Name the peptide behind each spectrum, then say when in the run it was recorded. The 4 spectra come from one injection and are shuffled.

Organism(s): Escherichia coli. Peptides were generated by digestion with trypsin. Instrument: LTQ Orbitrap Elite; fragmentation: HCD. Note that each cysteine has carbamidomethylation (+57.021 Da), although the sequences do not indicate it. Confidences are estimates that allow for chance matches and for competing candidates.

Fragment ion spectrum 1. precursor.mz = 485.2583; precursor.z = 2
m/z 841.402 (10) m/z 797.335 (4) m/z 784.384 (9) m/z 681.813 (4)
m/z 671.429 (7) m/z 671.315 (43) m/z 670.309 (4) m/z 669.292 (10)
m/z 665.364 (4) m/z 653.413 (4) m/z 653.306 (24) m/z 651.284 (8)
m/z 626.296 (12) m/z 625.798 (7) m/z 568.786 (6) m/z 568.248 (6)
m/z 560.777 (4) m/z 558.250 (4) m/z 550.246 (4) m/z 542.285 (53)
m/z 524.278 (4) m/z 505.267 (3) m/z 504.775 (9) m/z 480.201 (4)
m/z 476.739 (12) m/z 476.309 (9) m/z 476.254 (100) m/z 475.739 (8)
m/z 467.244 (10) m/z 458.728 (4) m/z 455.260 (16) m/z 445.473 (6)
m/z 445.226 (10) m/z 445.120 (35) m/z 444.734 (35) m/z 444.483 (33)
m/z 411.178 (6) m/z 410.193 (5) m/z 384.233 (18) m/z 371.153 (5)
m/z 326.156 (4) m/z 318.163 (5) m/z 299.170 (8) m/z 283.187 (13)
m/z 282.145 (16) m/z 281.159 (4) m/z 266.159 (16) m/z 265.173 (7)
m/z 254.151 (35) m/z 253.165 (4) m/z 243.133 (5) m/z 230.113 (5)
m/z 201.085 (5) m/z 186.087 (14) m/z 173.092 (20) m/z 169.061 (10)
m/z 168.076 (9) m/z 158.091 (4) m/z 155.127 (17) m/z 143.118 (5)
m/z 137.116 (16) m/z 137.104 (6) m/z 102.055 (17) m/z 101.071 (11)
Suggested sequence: QGIESATQK[Label:13C(6)15N(2)]
Confidence in the match: confident
Peak assignments:
m/z 841.402 (10) [?] m/z 797.335 (4) [?] m/z 784.384 (9) [?] m/z 681.813 (4) [?]
m/z 671.429 (7) [?] m/z 671.315 (43) [?] m/z 670.309 (4) [b7-NH3] m/z 669.292 (10) [?]
m/z 665.364 (4) [?] m/z 653.413 (4) [?] m/z 653.306 (24) [?] m/z 651.284 (8) [?]
m/z 626.296 (12) [?] m/z 625.798 (7) [?] m/z 568.786 (6) [?] m/z 568.248 (6) [?]
m/z 560.777 (4) [?] m/z 558.250 (4) [?] m/z 550.246 (4) [?] m/z 542.285 (53) [?]
m/z 524.278 (4) [?] m/z 505.267 (3) [?] m/z 504.775 (9) [?] m/z 480.201 (4) [?]
m/z 476.739 (12) [p-NH3 2+] m/z 476.309 (9) [?] m/z 476.254 (100) [p-H2O 2+] m/z 475.739 (8) [?]
m/z 467.244 (10) [?] m/z 458.728 (4) [?] m/z 455.260 (16) [y4] m/z 445.473 (6) [?]
m/z 445.226 (10) [?] m/z 445.120 (35) [?] m/z 444.734 (35) [?] m/z 444.483 (33) [?]
m/z 411.178 (6) [b4-NH3] m/z 410.193 (5) [b4-H2O] m/z 384.233 (18) [y3] m/z 371.153 (5) [?]
m/z 326.156 (4) [?] m/z 318.163 (5) [?] m/z 299.170 (8) [b3] m/z 283.187 (13) [y2]
m/z 282.145 (16) [b3-NH3] m/z 281.159 (4) [b3-H2O] m/z 266.159 (16) [y2-NH3] m/z 265.173 (7) [y2-H2O]
m/z 254.151 (35) [?] m/z 253.165 (4) [?] m/z 243.133 (5) [int IE] m/z 230.113 (5) [int TQ]
m/z 201.085 (5) [?] m/z 186.087 (14) [b2] m/z 173.092 (20) [int AT] m/z 169.061 (10) [b2-NH3]
m/z 168.076 (9) [b2-H2O] m/z 158.091 (4) [a2] m/z 155.127 (17) [y1] m/z 143.118 (5) [?]
m/z 137.116 (16) [y1-H2O] m/z 137.104 (6) [?] m/z 102.055 (17) [immonium E] m/z 101.071 (11) [a1]
RT (min): 2.0

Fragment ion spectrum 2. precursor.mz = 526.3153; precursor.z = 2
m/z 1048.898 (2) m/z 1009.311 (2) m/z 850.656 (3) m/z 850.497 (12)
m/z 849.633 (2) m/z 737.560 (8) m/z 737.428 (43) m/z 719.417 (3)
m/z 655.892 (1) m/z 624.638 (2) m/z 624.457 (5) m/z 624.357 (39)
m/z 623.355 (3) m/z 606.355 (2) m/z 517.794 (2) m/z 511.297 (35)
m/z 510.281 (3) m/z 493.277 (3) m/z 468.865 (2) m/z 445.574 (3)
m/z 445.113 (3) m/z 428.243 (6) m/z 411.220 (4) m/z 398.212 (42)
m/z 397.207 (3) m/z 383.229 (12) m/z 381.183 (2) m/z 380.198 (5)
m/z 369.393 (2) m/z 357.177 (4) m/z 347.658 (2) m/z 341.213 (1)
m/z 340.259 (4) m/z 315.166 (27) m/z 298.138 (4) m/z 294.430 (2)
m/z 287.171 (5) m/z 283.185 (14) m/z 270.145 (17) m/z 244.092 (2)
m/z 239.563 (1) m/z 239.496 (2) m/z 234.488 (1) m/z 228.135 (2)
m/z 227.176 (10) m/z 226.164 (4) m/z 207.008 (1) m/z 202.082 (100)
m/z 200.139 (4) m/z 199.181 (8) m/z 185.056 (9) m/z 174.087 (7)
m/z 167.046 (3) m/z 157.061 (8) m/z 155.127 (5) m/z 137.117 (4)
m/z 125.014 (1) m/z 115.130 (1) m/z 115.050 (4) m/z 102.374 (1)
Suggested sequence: LNSLLDGALK[Label:13C(6)15N(2)]
Confidence in the match: confident
Peak assignments:
m/z 1048.898 (2) [?] m/z 1009.311 (2) [?] m/z 850.656 (3) [?] m/z 850.497 (12) [?]
m/z 849.633 (2) [?] m/z 737.560 (8) [?] m/z 737.428 (43) [?] m/z 719.417 (3) [?]
m/z 655.892 (1) [?] m/z 624.638 (2) [?] m/z 624.457 (5) [?] m/z 624.357 (39) [?]
m/z 623.355 (3) [?] m/z 606.355 (2) [?] m/z 517.794 (2) [?] m/z 511.297 (35) [y5]
m/z 510.281 (3) [?] m/z 493.277 (3) [?] m/z 468.865 (2) [?] m/z 445.574 (3) [?]
m/z 445.113 (3) [?] m/z 428.243 (6) [int NSLL] m/z 411.220 (4) [b4-NH3] m/z 398.212 (42) [?]
m/z 397.207 (3) [?] m/z 383.229 (12) [?] m/z 381.183 (2) [?] m/z 380.198 (5) [?]
m/z 369.393 (2) [?] m/z 357.177 (4) [int LDGA] m/z 347.658 (2) [?] m/z 341.213 (1) [?]
m/z 340.259 (4) [?] m/z 315.166 (27) [b3] m/z 298.138 (4) [b3-NH3] m/z 294.430 (2) [?]
m/z 287.171 (5) [a3] m/z 283.185 (14) [?] m/z 270.145 (17) [?] m/z 244.092 (2) [int DGA]
m/z 239.563 (1) [?] m/z 239.496 (2) [?] m/z 234.488 (1) [?] m/z 228.135 (2) [b2]
m/z 227.176 (10) [?] m/z 226.164 (4) [?] m/z 207.008 (1) [?] m/z 202.082 (100) [?]
m/z 200.139 (4) [a2] m/z 199.181 (8) [?] m/z 185.056 (9) [?] m/z 174.087 (7) [?]
m/z 167.046 (3) [?] m/z 157.061 (8) [?] m/z 155.127 (5) [y1] m/z 137.117 (4) [y1-H2O]
m/z 125.014 (1) [?] m/z 115.130 (1) [?] m/z 115.050 (4) [?] m/z 102.374 (1) [?]
RT (min): 40.9

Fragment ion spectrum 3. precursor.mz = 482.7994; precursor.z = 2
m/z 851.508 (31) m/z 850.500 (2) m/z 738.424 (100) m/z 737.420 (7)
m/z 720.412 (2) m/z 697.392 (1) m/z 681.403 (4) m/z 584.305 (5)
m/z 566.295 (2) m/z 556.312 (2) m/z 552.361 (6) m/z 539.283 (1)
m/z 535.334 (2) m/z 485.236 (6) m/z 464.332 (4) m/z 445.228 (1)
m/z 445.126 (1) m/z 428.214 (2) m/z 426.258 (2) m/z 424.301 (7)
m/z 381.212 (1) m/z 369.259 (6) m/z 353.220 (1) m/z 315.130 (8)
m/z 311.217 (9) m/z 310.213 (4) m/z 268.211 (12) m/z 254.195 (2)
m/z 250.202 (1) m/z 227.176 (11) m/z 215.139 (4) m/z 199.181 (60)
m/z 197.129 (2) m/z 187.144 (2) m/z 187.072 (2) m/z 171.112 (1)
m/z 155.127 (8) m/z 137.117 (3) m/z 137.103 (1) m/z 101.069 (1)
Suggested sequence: IIGEQLGVK[Label:13C(6)15N(2)]
Confidence in the match: confident
Peak assignments:
m/z 851.508 (31) [y8] m/z 850.500 (2) [?] m/z 738.424 (100) [y7] m/z 737.420 (7) [?]
m/z 720.412 (2) [y7-H2O] m/z 697.392 (1) [?] m/z 681.403 (4) [y6] m/z 584.305 (5) [?]
m/z 566.295 (2) [?] m/z 556.312 (2) [?] m/z 552.361 (6) [y5] m/z 539.283 (1) [?]
m/z 535.334 (2) [y5-NH3] m/z 485.236 (6) [?] m/z 464.332 (4) [?] m/z 445.228 (1) [?]
m/z 445.126 (1) [?] m/z 428.214 (2) [int IGEQ] m/z 426.258 (2) [y8 2+] m/z 424.301 (7) [y4]
m/z 381.212 (1) [?] m/z 369.259 (6) [?] m/z 353.220 (1) [?] m/z 315.130 (8) [int GEQ]
m/z 311.217 (9) [y3] m/z 310.213 (4) [?] m/z 268.211 (12) [?] m/z 254.195 (2) [y2]
m/z 250.202 (1) [?] m/z 227.176 (11) [b2] m/z 215.139 (4) [?] m/z 199.181 (60) [a2]
m/z 197.129 (2) [?] m/z 187.144 (2) [?] m/z 187.072 (2) [int GE] m/z 171.112 (1) [int IG]
m/z 155.127 (8) [y1] m/z 137.117 (3) [y1-H2O] m/z 137.103 (1) [?] m/z 101.069 (1) [immonium Q]
RT (min): 34.0

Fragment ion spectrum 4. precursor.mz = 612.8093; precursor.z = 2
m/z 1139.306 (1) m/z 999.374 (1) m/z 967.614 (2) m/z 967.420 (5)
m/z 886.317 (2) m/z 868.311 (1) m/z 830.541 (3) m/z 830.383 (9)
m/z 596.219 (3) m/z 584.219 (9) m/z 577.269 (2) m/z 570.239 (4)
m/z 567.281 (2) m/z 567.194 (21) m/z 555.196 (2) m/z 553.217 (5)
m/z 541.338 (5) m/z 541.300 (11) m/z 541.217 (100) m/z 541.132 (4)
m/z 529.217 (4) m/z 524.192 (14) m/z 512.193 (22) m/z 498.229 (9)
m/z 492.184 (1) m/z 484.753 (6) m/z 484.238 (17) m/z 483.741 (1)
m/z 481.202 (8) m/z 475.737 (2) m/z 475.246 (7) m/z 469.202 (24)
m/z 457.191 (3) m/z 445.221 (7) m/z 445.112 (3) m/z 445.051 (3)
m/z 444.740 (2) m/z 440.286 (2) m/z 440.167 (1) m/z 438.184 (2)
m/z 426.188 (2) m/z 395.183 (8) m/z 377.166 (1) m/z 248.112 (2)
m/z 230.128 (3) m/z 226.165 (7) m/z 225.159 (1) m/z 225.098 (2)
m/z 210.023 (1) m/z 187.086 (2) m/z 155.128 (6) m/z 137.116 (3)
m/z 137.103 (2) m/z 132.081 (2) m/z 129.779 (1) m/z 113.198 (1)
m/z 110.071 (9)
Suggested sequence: AWHSSSETIAK[Label:13C(6)15N(2)]
Confidence in the match: confident
Peak assignments:
m/z 1139.306 (1) [?] m/z 999.374 (1) [?] m/z 967.614 (2) [?] m/z 967.420 (5) [?]
m/z 886.317 (2) [?] m/z 868.311 (1) [?] m/z 830.541 (3) [?] m/z 830.383 (9) [?]
m/z 596.219 (3) [?] m/z 584.219 (9) [?] m/z 577.269 (2) [y10 2+] m/z 570.239 (4) [?]
m/z 567.281 (2) [?] m/z 567.194 (21) [?] m/z 555.196 (2) [?] m/z 553.217 (5) [?]
m/z 541.338 (5) [?] m/z 541.300 (11) [?] m/z 541.217 (100) [?] m/z 541.132 (4) [?]
m/z 529.217 (4) [?] m/z 524.192 (14) [?] m/z 512.193 (22) [?] m/z 498.229 (9) [?]
m/z 492.184 (1) [?] m/z 484.753 (6) [?] m/z 484.238 (17) [y9 2+] m/z 483.741 (1) [?]
m/z 481.202 (8) [?] m/z 475.737 (2) [y9-NH3 2+] m/z 475.246 (7) [y9-H2O 2+] m/z 469.202 (24) [?]
m/z 457.191 (3) [?] m/z 445.221 (7) [?] m/z 445.112 (3) [?] m/z 445.051 (3) [?]
m/z 444.740 (2) [?] m/z 440.286 (2) [y4] m/z 440.167 (1) [?] m/z 438.184 (2) [?]
m/z 426.188 (2) [?] m/z 395.183 (8) [b3] m/z 377.166 (1) [b3-H2O] m/z 248.112 (2) [?]
m/z 230.128 (3) [a2] m/z 226.165 (7) [y2] m/z 225.159 (1) [?] m/z 225.098 (2) [?]
m/z 210.023 (1) [?] m/z 187.086 (2) [?] m/z 155.128 (6) [y1] m/z 137.116 (3) [y1-H2O]
m/z 137.103 (2) [?] m/z 132.081 (2) [?] m/z 129.779 (1) [?] m/z 113.198 (1) [?]
m/z 110.071 (9) [immonium H]
RT (min): 17.3